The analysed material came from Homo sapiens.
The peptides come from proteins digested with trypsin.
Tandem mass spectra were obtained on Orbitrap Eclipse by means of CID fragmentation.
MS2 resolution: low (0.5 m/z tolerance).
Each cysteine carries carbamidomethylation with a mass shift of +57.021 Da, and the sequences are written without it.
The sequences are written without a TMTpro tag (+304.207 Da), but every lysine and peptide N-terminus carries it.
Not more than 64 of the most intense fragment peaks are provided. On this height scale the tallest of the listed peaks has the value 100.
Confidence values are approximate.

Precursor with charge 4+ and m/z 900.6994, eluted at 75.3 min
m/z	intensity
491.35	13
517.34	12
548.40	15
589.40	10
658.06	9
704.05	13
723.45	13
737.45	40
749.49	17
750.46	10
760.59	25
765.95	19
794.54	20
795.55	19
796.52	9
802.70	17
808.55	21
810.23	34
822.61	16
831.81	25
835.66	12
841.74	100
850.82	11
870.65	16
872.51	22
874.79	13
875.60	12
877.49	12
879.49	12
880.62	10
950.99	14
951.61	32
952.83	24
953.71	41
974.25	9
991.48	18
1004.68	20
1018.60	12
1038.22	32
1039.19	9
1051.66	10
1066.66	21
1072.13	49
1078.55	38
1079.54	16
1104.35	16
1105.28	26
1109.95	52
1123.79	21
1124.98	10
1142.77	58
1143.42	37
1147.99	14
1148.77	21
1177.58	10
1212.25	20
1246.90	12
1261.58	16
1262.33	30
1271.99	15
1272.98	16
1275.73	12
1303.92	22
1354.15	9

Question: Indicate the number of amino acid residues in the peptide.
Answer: It has 30 residues.

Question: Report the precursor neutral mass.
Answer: Multiplying (m/z − 1.00728) by 4 gives a neutral mass of 3598.768 Da.

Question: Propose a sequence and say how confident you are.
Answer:
1) FVTAVATGGPDNQVHFEGYQVSNQCMALVR	99%

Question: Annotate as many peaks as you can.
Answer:
* 589.40 = y5
* 749.49 = y6
* 877.49 = y7
* 991.48 = y8
* 1078.55 = y9
* 1177.58 = y10
* 1246.90 = y21(2+)
* 1303.92 = y23(2+)
* 1354.15 = y24(2+)
* 723.45 = b4
* 822.61 = b5
* 1051.66 = b8
* 1038.22 = b17(2+)
* 1066.66 = b18(2+)
* 1147.99 = b19(2+)
* 1212.25 = b20(2+)
* 1261.58 = b21(2+)
* 750.46 = y6 13C
* 1079.54 = y9 13C

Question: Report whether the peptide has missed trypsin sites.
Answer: Missed cleavages: none.

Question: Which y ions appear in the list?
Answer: y5, y6, y7, y8, y9, y10, y21, y23 and y24.

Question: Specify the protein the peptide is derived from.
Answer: Nuclear protein localization protein 4 homolog (NPLOC4, Q8TAT6), residues 367 to 396.

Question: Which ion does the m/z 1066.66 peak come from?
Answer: m/z 1066.66 corresponds to b18(2+), i.e. the first 18 residues (FVTAVATGGPDNQVHFEG), charge 2+.